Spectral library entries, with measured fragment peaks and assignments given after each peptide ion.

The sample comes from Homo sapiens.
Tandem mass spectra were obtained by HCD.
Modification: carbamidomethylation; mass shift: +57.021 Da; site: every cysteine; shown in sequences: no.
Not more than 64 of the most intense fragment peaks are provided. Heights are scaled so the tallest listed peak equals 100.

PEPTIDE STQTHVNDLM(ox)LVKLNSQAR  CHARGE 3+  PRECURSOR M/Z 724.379
110.071 -- 18 = immonium H;
129.102 -- 84;
133.086 -- 25;
143.081 -- 8;
171.076 -- 34 = b2-H2O;
175.119 -- 21 = y1;
177.112 -- 13;
189.086 -- 8 = b2;
212.102 -- 12;
228.170 -- 15 = internal VK;
239.113 -- 13 = internal TH;
243.122 -- 12;
260.123 -- 100;
299.134 -- 16 = b3-H2O;
408.735 -- 27 = y7^2;
442.199 -- 8 = b8^2;
461.245 -- 35 = y4;
527.255 -- 13 = a5;
537.240 -- 15 = b5-H2O;
555.250 -- 19 = b5;
563.749 -- 19;
572.257 -- 21 = b10^2;
575.287 -- 57 = y5;
576.274 -- 28;
577.264 -- 26;
585.316 -- 16;
612.872 -- 17 = y11-CH4SO^2;
626.323 -- 14 = a6;
644.874 -- 13 = y11^2;
645.371 -- 23;
654.319 -- 19 = b6;
656.010 -- 23;
679.691 -- 8;
688.370 -- 97 = y6;
697.370 -- 25;
703.046 -- 42 = p-CH4SO^3;
703.376 -- 80 = p-CH4SO^3 isotope;
712.702 -- 19;
718.375 -- 17 = p-H2O^3;
718.704 -- 38 = p-NH3^3;
727.902 -- 14;
759.406 -- 14 = y13^2;
759.899 -- 26;
776.944 -- 20 = y14-CH4SO^2;
777.433 -- 17;
808.941 -- 23 = y14^2;
809.441 -- 30 = y14^2 isotope;
816.465 -- 82 = y7;
845.470 -- 16 = y15-CH4SO^2;
845.968 -- 20 = y15-CH4SO^2 isotope;
877.470 -- 24 = y15^2;
877.968 -- 33 = y15^2 isotope;
883.382 -- 24 = b8;
895.993 -- 13 = y16-CH4SO^2;
896.492 -- 17 = y16-CH4SO^2 isotope;
915.533 -- 32 = y8;
927.989 -- 19 = y16^2;
928.484 -- 28 = y16^2 isotope;
996.474 -- 22 = b9;
997.463 -- 14;
1028.623 -- 14 = y9;
1143.510 -- 18 = b10;
1171.535 -- 8;
1256.592 -- 12 = b11
How sure: 0.99

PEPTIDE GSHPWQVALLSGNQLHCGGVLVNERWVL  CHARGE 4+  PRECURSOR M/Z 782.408
110.071 -- 30 = immonium H;
120.080 -- 8;
130.064 -- 32;
132.101 -- 42 = y1;
133.085 -- 14;
159.091 -- 11 = immonium W;
185.127 -- 8 = internal AL;
185.164 -- 12;
199.179 -- 10;
231.169 -- 9 = y2;
246.097 -- 10;
264.108 -- 9 = b3-H2O;
282.118 -- 38 = b3;
347.156 -- 11 = b6^2;
382.691 -- 11;
396.690 -- 15 = b7^2;
412.195 -- 14 = internal PWQ;
418.213 -- 8;
432.208 -- 24 = b8^2;
488.751 -- 17 = b9^2;
573.346 -- 18 = y4;
582.288 -- 8;
637.301 -- 11;
685.337 -- 11;
693.305 -- 34 = b6;
702.389 -- 22 = y5;
764.351 -- 13;
769.885 -- 11;
792.374 -- 34 = b7;
816.431 -- 100 = y6;
827.406 -- 10;
863.410 -- 73 = b8;
877.423 -- 8;
904.441 -- 20;
904.788 -- 8;
915.498 -- 59 = y7;
947.478 -- 10 = y16^2;
948.492 -- 11;
953.957 -- 15;
956.818 -- 11;
966.148 -- 9 = b26^3;
975.997 -- 26 = y17^2;
976.494 -- 96 = b9;
990.510 -- 8;
999.165 -- 11 = b27^3;
1000.476 -- 33 = b19^2;
1010.469 -- 11;
1011.003 -- 16 = y18-NH3^2;
1019.512 -- 61 = y18^2;
1028.583 -- 26 = y8;
1036.010 -- 13;
1050.014 -- 35 = b20^2;
1051.500 -- 11;
1067.048 -- 8 = y19-H2O^2;
1076.058 -- 22 = y19^2;
1077.543 -- 10;
1089.574 -- 15 = b10;
1106.552 -- 20 = b21^2;
1123.538 -- 10;
1132.595 -- 8 = y20^2;
1133.095 -- 19 = y20^2 isotope;
1241.693 -- 12 = y11;
1401.719 -- 24 = y12;
1538.757 -- 13
How sure: 0.99

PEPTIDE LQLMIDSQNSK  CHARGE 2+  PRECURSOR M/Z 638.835
116.071 -- 2;
120.081 -- 5;
124.039 -- 2;
129.067 -- 2;
129.103 -- 6 = y1-H2O;
130.087 -- 2 = y1-NH3;
131.119 -- 24;
136.077 -- 27;
147.114 -- 4 = y1;
159.093 -- 3;
159.114 -- 3;
169.134 -- 4;
172.117 -- 2;
173.130 -- 3;
175.120 -- 14;
191.084 -- 3;
208.098 -- 20;
208.116 -- 2;
216.099 -- 4 = internal SQ;
217.138 -- 6 = internal LM-CO;
224.141 -- 2 = b2-H2O;
225.125 -- 33 = b2-NH3;
233.094 -- 6;
234.145 -- 2 = y2;
242.151 -- 80 = b2;
245.133 -- 10 = internal LM;
277.139 -- 2;
306.277 -- 2;
307.044 -- 3;
322.143 -- 3;
323.142 -- 4;
327.684 -- 3;
329.121 -- 2;
338.211 -- 3 = b3-NH3;
348.190 -- 12 = y3;
352.629 -- 3;
355.235 -- 23 = b3;
356.167 -- 3;
358.216 -- 3 = internal LMI;
373.192 -- 4 = internal QLM;
390.212 -- 6;
459.225 -- 4 = y4-NH3;
508.220 -- 11;
509.223 -- 40;
510.225 -- 100;
521.122 -- 4;
537.280 -- 30;
563.282 -- 49 = y5;
620.294 -- 3;
621.295 -- 4;
636.351 -- 5;
661.281 -- 4 = y6-NH3;
676.352 -- 5;
678.310 -- 34 = y6;
723.383 -- 10;
791.397 -- 28 = y7;
922.436 -- 19 = y8;
1035.524 -- 45 = y9;
1284.393 -- 4
How sure: 0.99